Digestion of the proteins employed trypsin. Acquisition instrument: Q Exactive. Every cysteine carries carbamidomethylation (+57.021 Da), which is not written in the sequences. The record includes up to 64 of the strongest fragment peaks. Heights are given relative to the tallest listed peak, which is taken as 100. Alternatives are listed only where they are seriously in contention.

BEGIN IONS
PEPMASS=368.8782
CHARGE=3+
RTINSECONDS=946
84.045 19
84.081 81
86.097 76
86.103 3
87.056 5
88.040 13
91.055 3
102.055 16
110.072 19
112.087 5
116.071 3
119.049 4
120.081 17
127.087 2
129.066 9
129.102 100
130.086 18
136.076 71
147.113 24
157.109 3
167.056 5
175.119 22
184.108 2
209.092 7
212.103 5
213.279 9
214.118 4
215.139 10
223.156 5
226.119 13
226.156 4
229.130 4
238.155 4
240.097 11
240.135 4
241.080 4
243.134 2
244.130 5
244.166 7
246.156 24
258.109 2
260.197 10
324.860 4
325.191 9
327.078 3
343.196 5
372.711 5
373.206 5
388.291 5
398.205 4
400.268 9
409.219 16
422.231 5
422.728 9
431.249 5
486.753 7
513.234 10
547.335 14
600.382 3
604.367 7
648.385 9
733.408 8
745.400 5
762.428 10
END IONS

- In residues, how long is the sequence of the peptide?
  Length: 9 residues.

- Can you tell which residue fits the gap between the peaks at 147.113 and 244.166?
  The spacing comes out at 97.053. That corresponds to proline (P), residue mass 97.053.

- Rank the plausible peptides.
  {"DKVNTFRPK": 0.99}

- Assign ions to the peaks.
  84.081 -> imm. K-NH3 | 87.056 -> imm. N | 88.040 -> a1 | 112.087 -> imm. R-NH3 | 120.081 -> imm. F | 129.102 -> y1-H2O | 130.086 -> y1-NH3 | 147.113 -> y1 | 226.119 -> b2-H2O | 226.156 -> y2-H2O | 244.130 -> b2 | 244.166 -> y2 | 325.191 -> b3-H2O | 343.196 -> b3 | 372.711 -> y6-H2O²⁺ | 373.206 -> y6-NH3²⁺ | 400.268 -> y3 | 422.231 -> b7-H2O²⁺ | 431.249 -> y7²⁺ | 547.335 -> y4 | 648.385 -> y5 | 745.400 -> y6-NH3 | 762.428 -> y6

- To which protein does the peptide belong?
  MOB kinase activator 3B (DPMN_001549, A0A9D4MJI6), residues 16 to 24.

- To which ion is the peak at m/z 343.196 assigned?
  m/z 343.196 is b3: the first 3 residues (DKV), charge 1+.

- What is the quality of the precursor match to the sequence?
  Calculated m/z: 368.8769; error: +3.6 ppm.

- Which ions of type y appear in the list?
  y1, y2, y3, y4, y5, y6 and y7.